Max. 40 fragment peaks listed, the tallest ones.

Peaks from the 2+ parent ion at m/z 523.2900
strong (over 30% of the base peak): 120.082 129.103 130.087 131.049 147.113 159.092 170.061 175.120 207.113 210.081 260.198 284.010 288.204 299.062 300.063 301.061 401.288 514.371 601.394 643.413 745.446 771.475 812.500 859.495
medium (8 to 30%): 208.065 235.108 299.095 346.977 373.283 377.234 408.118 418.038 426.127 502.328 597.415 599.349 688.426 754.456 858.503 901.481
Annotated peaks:
147.113  y1
260.198  y2
373.283  y3
502.328  y4
601.394  y5
688.426  y6
745.446  y7
859.495  y8
129.103  y1-H2O
130.087  y1-NH3
159.092  immonium W
Putative peptide: WNGSVEILK (prob. 0.99)
Modifications: none; Elemental formula: C48H76N12O14; Error: +4.8 ppm; Share of listed intensity explained: 30%; Backbone bonds with an ion: 8 of 8; Species: Homo sapiens; Neutral mass: 1044.565 Da; Stretches of unproven order: none

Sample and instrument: The sample was prepared from Homo sapiens. Fragmentation method: HCD.